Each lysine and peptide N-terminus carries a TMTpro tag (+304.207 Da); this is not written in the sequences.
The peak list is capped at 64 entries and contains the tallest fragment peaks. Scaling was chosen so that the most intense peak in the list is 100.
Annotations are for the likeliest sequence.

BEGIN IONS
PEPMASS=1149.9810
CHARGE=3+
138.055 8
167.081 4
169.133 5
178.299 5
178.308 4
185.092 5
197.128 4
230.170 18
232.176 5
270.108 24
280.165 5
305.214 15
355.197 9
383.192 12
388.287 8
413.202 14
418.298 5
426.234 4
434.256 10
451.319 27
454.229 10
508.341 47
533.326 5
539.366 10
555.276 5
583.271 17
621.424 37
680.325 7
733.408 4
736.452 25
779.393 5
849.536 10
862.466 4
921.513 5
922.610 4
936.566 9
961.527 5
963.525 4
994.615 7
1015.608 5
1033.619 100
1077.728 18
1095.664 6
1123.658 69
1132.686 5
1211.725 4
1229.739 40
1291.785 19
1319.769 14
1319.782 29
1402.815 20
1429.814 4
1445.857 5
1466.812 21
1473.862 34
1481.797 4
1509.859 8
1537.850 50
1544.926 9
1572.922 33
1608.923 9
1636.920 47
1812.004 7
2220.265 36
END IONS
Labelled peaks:
451.319,y1
508.341,y2
621.424,y3
736.452,y4
849.536,y5
936.566,y6
1033.619,y7
1132.686,y8
1229.739,y9
1429.814,y11
1812.004,y15
434.256,b1
994.615,b3
1123.658,b4
1319.782,b6
1466.812,b7
1537.850,b8
1636.920,b9
1015.608,y7-18
1211.725,y9-18
1402.815,b7-64
1473.862,b8-64
1572.922,b9-64
1095.664,a4
1291.785,a6
1509.859,a8
1608.923,a9
167.081,int(PS-18)
169.133,int(PV-28)
185.092,int(PS)
197.128,int(PV)
270.108,int(PGD)
383.192,int(PGDL)
413.202,int(PSLD)
454.229,int(PGDLA)
583.271,int(PGDLAE)
305.214,whole tag
Best candidate: EQKEPVM[Oxidation]AVPGDLAEPVPSLDLGK (near certain)
Chemical formula: C135[13C]21H258N30[15N]6O47S; Theoretical neutral mass: 3446.9152 Da; Error: +1.7 ppm; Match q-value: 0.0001; Species: Mus musculus; Measured neutral mass: 3446.921 Da; Residues the ladder does not order: Q2-K3, P5-V6, P10-L13, A14-E15

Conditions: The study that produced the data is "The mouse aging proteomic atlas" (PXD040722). The sample was obtained from Mus musculus. The protease here was trypsin. Instrument used: Orbitrap Fusion Lumos.